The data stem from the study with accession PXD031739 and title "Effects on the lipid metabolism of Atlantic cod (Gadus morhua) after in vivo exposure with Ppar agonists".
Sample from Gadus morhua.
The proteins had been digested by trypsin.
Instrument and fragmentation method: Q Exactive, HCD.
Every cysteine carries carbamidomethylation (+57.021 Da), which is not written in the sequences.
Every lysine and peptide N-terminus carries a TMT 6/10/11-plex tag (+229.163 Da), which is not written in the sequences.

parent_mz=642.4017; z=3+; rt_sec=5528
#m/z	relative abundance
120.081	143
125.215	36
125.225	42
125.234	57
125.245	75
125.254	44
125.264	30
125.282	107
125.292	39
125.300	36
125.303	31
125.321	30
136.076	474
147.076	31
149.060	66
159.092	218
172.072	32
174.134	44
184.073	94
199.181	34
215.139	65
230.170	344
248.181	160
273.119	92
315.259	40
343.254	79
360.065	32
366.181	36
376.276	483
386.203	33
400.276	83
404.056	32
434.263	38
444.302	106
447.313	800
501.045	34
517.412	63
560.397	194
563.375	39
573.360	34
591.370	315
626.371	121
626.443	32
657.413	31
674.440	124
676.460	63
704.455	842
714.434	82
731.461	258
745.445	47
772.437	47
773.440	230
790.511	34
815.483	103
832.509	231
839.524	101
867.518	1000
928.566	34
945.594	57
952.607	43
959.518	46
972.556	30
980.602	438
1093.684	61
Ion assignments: 120.081 is immonium F, 136.076 is immonium Y, 172.072 is int. GN, 215.139 is int. IT, 230.170 is tag ion, 273.119 is int. TGN, 315.259 is a(1), 343.254 is b(1), 376.276 is y(1), 386.203 is int. ITGN, 444.302 is b(2), 447.313 is y(2), 560.397 is y(3), 563.375 is a(3), 573.360 is b(3)-H2O, 591.370 is b(3), 657.413 is y(4)-NH3, 674.440 is y(4), 676.460 is a(4), 704.455 is b(4), 714.434 is y(5)-NH3, 731.461 is y(5), 815.483 is y(6)-NH3, 832.509 is y(6), 839.524 is a(5), 867.518 is b(5), 928.566 is y(7)-NH3, 945.594 is y(7), 952.607 is a(6), 980.602 is b(6), 1093.684 is b(7)
Peptide call: LTFLYLITGNLAK
Reliability: 99%
Mass error: +1.5 ppm
Matched intensity: 76%
Cleavages seen: 12 of 12
Order taken from the database: none